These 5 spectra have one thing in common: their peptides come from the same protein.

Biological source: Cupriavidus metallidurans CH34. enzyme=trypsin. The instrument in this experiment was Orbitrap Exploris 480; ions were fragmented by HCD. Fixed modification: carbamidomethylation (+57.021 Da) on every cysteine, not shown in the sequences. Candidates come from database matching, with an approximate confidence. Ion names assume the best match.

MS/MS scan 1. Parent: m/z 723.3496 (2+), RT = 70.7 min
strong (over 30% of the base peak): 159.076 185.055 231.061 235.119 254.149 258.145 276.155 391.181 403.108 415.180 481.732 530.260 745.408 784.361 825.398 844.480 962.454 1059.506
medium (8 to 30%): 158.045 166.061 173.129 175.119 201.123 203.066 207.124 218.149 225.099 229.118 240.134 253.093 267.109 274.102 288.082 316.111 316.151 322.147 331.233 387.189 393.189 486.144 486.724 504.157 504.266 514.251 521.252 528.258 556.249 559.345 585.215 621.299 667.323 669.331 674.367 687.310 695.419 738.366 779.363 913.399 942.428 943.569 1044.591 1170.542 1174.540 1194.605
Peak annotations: b2 159.076, internal SL-28 173.129, internal SL 201.123, internal PH-28 207.124, internal HS 225.099, internal LD 229.118, internal PH 235.119, b3-18 254.149, y2-18 258.145, y2 276.155, internal SLD 316.151, b4 387.189, y3 391.181, internal PHSA 393.189, y8^2+ 481.732, y4 504.266, y9-18^2+ 521.252, b10^2+ 528.258, y9^2+ 530.260, internal PHSAY 556.249, b6 621.299, y5 667.323, internal PHSAYL 669.331, y6 738.366, b8 779.363, y7 825.398, b9 942.428, y8 962.454, y9 1059.506, b11 1170.542, y10 1174.540
Suggested sequence: ASLDPHSAYLDEK
How sure: 0.99
Not ruled out: nothing close

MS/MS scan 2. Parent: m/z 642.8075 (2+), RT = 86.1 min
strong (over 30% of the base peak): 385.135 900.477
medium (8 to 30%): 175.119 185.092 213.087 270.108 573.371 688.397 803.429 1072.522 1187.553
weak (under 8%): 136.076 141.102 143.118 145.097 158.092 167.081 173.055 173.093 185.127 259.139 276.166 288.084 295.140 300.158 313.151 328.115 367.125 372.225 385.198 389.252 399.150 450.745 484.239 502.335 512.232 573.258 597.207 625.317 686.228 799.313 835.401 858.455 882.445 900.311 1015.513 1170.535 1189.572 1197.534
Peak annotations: y1-17 158.092, internal DG 173.055, y1 175.119, a2 185.092, internal AL 185.127, b2 213.087, y2-17 259.139, b3 270.108, y2 276.166, internal DGD 288.084, internal DAL 300.158, internal DPD 328.115, b4-18 367.125, y3-17 372.225, b4 385.135, y3 389.252, internal PDDA 399.150, y8^2+ 450.745, y4 502.335, internal PDDAL 512.232, y5 573.371, internal PDDALI 625.317, y6 688.397, y7 803.429, y8 900.477, y9 1015.513, y10 1072.522, y11-17 1170.535, y11 1187.553
Suggested sequence: PDGDPDDALITR
How sure: 0.99
Not ruled out: nothing close

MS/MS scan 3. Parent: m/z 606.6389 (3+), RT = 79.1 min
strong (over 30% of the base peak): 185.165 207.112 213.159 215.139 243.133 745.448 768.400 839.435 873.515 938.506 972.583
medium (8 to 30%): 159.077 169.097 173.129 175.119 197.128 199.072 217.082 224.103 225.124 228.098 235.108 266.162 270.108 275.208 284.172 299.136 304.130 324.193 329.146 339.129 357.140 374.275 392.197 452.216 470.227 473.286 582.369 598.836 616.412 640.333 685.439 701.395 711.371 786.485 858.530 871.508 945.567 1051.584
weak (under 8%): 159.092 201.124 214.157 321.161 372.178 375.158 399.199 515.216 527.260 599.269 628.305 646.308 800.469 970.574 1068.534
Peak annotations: a2 207.112, b2 235.108, y2-18 266.162, y2 284.172, b3-18 304.130, y3 399.199, y4 527.260, y6 711.371, y7 768.400, y8 839.435, y9 938.506, y10 1051.584
Suggested sequence: AYSASASEIVAGALQDHK
How sure: 0.99
Not ruled out: nothing close

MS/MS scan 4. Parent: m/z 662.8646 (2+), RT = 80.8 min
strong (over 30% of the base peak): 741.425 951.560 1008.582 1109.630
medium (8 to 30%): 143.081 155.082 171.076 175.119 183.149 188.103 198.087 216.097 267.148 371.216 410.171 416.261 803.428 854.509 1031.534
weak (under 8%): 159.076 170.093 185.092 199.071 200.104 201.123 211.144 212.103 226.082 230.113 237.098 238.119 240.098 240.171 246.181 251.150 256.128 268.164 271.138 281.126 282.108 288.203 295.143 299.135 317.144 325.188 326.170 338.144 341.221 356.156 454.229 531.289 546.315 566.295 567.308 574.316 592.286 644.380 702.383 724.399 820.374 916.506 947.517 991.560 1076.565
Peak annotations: internal GP 155.082, internal TG 159.076, y1 175.119, internal PL-28 183.149, a2 188.103, b2-18 198.087, b2-17 199.071, internal PL 211.144, b2 216.097, internal TGP-18 238.119, internal TGP 256.128, internal GPL 268.164, y2 288.203, b3-18 299.135, b3 317.144, internal PLD 326.170, b4-18 356.156, y6^2+ 371.216, y3 416.261, internal PLDQ 454.229, y4 531.289, y10-18^2+ 546.315, b6-18 566.295, y6-17 724.399, y6 741.425, y7 854.509, y8 951.560, y9-17 991.560, y9 1008.582, y10 1109.630
Suggested sequence: NTTGPLPLDQLR
How sure: 0.99
Not ruled out: nothing close

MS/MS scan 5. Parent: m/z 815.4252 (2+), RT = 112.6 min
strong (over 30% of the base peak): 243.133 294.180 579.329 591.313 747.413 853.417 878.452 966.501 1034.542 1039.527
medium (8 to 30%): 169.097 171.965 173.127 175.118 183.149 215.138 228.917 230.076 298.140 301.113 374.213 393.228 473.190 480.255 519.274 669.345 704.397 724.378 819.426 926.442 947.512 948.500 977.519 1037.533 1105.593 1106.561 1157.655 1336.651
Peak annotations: internal PA 169.097, a2 215.138, b2 243.133, y2 294.180, internal PAE 298.140, b4 473.190, y10^2+ 579.329, y5 591.313, y6 704.397, y7 819.426, b8 926.442, y8 947.512, b9 1039.527, y10 1157.655, b12 1336.651
Suggested sequence: LEDDPLKDLPAEFK
How sure: 0.99
Not ruled out: nothing close

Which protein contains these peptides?
C-terminal processing peptidase (ctpA, Q1LRU0).

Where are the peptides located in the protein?
NTTGPLPLDQLR (31-42), ASLDPHSAYLDEK (74-86), LEDDPLKDLPAEFK (288-301), AYSASASEIVAGALQDHK (311-328), PDGDPDDALITR (385-396).

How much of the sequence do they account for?
They cover 13% of the protein, 69 of its 535 residues.